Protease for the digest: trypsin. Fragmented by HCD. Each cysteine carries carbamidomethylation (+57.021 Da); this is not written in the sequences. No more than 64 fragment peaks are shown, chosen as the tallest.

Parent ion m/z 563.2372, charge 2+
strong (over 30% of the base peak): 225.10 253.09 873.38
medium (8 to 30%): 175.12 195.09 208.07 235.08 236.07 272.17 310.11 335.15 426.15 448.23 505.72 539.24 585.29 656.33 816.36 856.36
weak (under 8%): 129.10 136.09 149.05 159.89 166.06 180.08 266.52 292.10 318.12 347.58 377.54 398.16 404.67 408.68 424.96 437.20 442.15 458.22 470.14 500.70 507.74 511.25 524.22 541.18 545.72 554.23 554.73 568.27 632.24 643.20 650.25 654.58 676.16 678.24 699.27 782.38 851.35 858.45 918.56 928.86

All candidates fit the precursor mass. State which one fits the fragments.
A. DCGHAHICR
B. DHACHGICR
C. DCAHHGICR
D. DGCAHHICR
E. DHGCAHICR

Candidate E: DHGCAHICR.

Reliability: near certain
Fragment ions: 175.12 (y1+), 195.09 (HG internal), 225.10 (a2+), 235.08 (b2-H2O+), 253.09 (b2+), 292.10 (b3-H2O+), 310.11 (b3+), 318.12 (y2-NH3+), 335.15 (y2+), 408.68 (y6++), 426.15 (HGCA internal), 437.20 (y7++), 442.15 (a4+), 448.23 (y3+), 470.14 (b4+), 505.72 (y8++), 541.18 (b5+), 554.23 (prec-H2O++), 554.73 (prec-H2O++ isotope), 568.27 (y4-NH3+), 585.29 (y4+), 650.25 (a6+), 656.33 (y5+), 678.24 (b6+), 816.36 (y6+), 856.36 (y7-NH3+), 873.38 (y7+)